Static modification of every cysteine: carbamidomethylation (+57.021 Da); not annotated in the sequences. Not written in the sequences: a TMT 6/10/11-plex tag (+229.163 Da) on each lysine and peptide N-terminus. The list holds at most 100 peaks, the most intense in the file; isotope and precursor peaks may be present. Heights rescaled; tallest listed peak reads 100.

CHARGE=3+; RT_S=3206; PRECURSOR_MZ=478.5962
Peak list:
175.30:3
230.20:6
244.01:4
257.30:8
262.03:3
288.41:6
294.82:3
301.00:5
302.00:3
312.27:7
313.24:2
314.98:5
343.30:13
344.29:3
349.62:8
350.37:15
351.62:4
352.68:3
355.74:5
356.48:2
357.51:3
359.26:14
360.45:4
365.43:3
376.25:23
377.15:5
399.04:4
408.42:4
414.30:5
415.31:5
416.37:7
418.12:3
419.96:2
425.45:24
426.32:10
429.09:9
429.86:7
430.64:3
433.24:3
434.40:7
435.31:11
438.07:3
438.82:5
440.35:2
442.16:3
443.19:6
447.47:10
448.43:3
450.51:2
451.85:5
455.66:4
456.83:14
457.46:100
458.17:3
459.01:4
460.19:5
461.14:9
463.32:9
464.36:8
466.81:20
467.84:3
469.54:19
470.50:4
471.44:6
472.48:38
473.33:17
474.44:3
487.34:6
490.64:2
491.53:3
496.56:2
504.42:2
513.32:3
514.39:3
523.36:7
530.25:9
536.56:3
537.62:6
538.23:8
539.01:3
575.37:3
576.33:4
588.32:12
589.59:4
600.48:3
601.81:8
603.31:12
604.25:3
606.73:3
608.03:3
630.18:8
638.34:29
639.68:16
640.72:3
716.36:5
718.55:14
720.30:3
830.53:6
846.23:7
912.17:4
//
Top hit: NLMEMVAQLR
Confidence: 55%
Competing matches: anything else (45%)
Neutral mass: 1432.767 Da
Labelled peaks: y6^2 at 359.26, b2 at 457.46, prec-18^3 at 472.48, y4 at 487.34, b3 at 588.32, b9^2 at 630.18

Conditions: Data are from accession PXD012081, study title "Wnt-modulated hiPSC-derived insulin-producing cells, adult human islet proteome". Sample from Homo sapiens. Digestion enzyme: trypsin. MS/MS on Orbitrap Fusion, fragmentation by CID. Expect fragment mass errors of up to 0.5 m/z.